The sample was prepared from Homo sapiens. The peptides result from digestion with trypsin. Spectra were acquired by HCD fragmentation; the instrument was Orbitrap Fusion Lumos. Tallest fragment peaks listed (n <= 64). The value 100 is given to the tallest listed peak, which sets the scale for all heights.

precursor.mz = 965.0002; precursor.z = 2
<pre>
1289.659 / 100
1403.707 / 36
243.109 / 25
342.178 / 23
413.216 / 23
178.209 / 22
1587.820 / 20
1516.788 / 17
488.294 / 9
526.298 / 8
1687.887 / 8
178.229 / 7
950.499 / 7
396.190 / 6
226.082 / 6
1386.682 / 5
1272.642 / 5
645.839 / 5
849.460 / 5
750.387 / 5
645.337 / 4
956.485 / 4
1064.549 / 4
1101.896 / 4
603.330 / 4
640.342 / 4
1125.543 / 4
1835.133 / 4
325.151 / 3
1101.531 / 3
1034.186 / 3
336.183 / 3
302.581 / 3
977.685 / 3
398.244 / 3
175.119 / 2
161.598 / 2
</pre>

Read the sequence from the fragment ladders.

The precursor sits at m/z 965.0002 with charge 2+, so the neutral mass is 1927.986 Da.

y series, C-terminal residue first, counted from water plus a proton (19.018):
y1 175.119: +156.101 = R
y ion 488.294: +313.175 = a gap, not read here
y ion 603.330: +115.036 = D
y ion 750.387: +147.057 = F
y ion 849.460: +99.073 = V
y ion 950.499: +101.039 = T
y ion 1064.549: +114.050 = N
y ion 1289.659: +225.110 = a gap that fits P + Q (order open)
y ion 1403.707: +114.048 = N
y ion 1516.788: +113.081 = L/I
y ion 1587.820: +71.032 = A
From: last y ion; to: whole peptide (MH+); difference: 341.17 = a gap, not read here

The b series is read from the N-terminus and starts from a proton (1.007):
b2 243.109: +242.102 = a gap that fits N + Q (order open)
b3 342.178: +99.069 = V
b4 413.216: +71.038 = A
b5 526.298: +113.082 = L/I
b6 640.342: +114.044 = N

Reading, N- to C-terminus: [gap 242.102]VALN[gap 225.110]NTVFD[gap 313.175]R (unresolved stretches are given as masses). I and L are not distinguished.

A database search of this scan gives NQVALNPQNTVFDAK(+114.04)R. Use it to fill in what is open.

Gap 242.102 -> NQ (242.102)
Gap 225.110 -> PQ (225.111)
Gap 313.175 -> AK(+114.04) (313.175)
Total: 1927.986 Da calculated, 1927.986 Da from the precursor.

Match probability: 0.99
Fragment ions: 175.119: y1+; 226.082: b2-NH3+; 243.109: b2+; 325.151: b3-NH3+; 342.178: b3+; 396.190: b4-NH3+; 413.216: b4+; 488.294: y3+; 526.298: b5+; 603.330: y4+; 640.342: b6+; 645.337: y10++; 645.839: y10++ M+1; 750.387: y5+; 849.460: y6+; 950.499: y7+; 956.485: precursor-NH3++; 1064.549: y8+; 1272.642: y10-NH3+; 1289.659: y10+; 1386.682: y11-NH3+; 1403.707: y11+; 1516.788: y12+; 1587.820: y13+